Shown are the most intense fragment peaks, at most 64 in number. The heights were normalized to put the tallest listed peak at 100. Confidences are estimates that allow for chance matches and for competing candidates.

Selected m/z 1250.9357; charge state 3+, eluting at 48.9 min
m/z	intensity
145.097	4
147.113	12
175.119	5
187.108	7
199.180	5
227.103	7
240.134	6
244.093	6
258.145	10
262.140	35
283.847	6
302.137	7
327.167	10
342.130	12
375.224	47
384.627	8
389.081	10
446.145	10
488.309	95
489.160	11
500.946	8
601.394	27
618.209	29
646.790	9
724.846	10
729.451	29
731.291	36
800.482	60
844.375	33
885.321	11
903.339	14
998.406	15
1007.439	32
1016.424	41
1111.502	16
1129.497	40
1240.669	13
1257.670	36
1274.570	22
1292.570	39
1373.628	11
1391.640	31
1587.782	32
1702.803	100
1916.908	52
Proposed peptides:
  DGLPEDM(+15.99)EILYVGSLSVDVDSNEQDDVAQILLDK: strong, 90%
Modifications: oxidation on M7 | Calculated monoisotopic mass: 3749.7717 Da | Cleavages seen: 16 of 33 | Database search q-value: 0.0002 | Source protein: Probable alpha,alpha-trehalose-phosphate synthase [UDP-forming] 7 (TPS7, Q9LMI0) | Residues: 94-127 | Protein's organism: Arabidopsis thaliana
Annotated peaks: y1+ 147.11, internal-SV 187.11, internal-PE 227.10, internal-NE 244.09, a3+ 258.15, y2+ 262.14, internal-SVD 302.14, internal-PED 342.13, y3+ 375.22, y4+ 488.31, y5+ 601.39, internal-PEDM(+15.99)E 618.21, y6+ 729.45, internal-PEDM(+15.99)EI 731.29, y7+ 800.48, b8-H2O+ 885.32, b8+ 903.34, b9-H2O+ 998.41, b9+ 1016.42, b10-H2O+ 1111.50, b10+ 1129.50, y11+ 1257.67, b11-H2O+ 1274.57, b11+ 1292.57, b12-H2O+ 1373.63, b12+ 1391.64, y14+ 1587.78, y15+ 1702.80, y17+ 1916.91

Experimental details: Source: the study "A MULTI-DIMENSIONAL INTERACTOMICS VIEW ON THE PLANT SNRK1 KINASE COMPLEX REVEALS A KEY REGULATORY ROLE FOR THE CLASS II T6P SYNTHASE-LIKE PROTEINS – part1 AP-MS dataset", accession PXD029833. The sample originates from Arabidopsis thaliana. Proteolysis: trypsin.